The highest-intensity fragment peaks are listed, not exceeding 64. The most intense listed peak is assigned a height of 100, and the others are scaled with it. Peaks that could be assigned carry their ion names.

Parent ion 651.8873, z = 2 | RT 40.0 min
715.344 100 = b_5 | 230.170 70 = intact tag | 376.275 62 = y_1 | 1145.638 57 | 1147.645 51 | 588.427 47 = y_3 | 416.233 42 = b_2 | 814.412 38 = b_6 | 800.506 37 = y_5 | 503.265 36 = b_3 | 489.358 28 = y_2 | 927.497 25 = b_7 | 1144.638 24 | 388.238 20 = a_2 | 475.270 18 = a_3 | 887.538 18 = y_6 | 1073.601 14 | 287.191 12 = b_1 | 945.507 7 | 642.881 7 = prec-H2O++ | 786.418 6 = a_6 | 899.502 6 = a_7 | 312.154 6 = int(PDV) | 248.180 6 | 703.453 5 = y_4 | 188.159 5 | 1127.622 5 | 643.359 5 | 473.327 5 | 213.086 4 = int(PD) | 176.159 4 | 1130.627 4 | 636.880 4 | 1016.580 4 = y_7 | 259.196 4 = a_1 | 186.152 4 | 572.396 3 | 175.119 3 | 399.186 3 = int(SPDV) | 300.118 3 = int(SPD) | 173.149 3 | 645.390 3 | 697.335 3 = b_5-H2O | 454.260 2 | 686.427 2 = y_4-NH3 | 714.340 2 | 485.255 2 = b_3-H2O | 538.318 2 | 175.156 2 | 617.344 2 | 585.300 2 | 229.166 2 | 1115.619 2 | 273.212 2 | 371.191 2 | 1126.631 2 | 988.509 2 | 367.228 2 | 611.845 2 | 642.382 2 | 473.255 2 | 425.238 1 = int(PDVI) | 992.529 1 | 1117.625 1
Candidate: [TMT6plex]-GESPDVIK[TMT6plex]
Posterior probability: 0.99
Modifications: a TMT 6/10/11-plex tag on the N-terminus and a TMT 6/10/11-plex tag on K8
Molecular formula: C52[13C]8H101N11[15N]2O18
Theoretical neutral mass: 1301.7597 Da
Precursor mass error: +0.3 ppm
Share of listed intensity explained: 72%
Cleavages seen: 7 of 7
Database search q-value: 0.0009
Neutral mass: 1301.760 Da
Order not fixed by the main ion series: none

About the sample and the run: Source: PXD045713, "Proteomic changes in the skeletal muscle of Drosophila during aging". The sample was prepared from Drosophila melanogaster. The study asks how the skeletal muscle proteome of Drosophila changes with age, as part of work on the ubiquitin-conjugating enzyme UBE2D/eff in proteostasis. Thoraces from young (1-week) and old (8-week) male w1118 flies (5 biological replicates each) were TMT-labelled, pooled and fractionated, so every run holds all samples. Sample conditions: run type: fraction series; strain: w1118; material: thorax (skeletal muscle), male; mixed conditions: age 1 week and 8 weeks; fraction: 4. Digested with trypsin. Fragmentation was carried out by HCD, with Orbitrap Fusion as the instrument.